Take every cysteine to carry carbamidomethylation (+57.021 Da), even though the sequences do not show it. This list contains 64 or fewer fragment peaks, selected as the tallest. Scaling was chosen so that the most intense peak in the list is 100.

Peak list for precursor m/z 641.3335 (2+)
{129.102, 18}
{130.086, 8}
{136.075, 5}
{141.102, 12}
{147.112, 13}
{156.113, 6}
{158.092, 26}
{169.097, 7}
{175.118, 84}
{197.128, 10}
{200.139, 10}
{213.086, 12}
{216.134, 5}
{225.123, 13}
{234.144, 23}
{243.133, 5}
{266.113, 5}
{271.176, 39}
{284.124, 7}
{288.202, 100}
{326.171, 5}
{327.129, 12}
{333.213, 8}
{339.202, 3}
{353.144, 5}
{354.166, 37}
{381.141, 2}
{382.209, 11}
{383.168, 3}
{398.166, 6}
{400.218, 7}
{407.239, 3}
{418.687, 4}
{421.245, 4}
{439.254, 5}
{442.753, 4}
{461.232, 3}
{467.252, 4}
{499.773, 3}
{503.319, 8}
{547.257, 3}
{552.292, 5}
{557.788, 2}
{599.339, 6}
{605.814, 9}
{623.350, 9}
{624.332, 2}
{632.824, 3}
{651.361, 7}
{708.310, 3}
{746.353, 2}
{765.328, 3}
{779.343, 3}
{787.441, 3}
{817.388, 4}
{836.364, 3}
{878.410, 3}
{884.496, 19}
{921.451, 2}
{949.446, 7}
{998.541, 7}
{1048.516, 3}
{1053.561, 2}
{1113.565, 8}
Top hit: APDNPFHGIVSK [confident, 99%]
Mods: none
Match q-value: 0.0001
Fragment assignments: y1-H2O at 129.10 | y1-NH3 at 130.09 | a2 at 141.10 | y1 at 147.11 | b2 at 169.10 | y2-H2O at 216.13 | y2 at 234.14 | b3-H2O at 266.11 | b3 at 284.12 | PDN internal at 327.13 | y3 at 333.21 | b4-NH3 at 381.14 | b4 at 398.17 | HGIV internal at 407.24 | b8^2 at 418.69 | y8^2 at 442.75 | y9^2 at 499.77 | y5 at 503.32 | PFHGI internal at 552.29 | y11^2 at 605.81 | y6-NH3 at 623.35 | prec-NH3^2 at 632.82 | PFHGIV internal at 651.36 | PDNPFH internal at 708.31 | b7 at 779.34 | y7 at 787.44 | b8 at 836.36 | y8 at 884.50 | a9 at 921.45 | b9 at 949.45 | y9 at 998.54 | b10 at 1048.52 | y10 at 1113.57

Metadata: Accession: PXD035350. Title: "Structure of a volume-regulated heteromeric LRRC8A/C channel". Species listed for the study: Homo sapiens and Mus musculus. Enzyme used for proteolysis: trypsin. These spectra were measured on Orbitrap Exploris 480.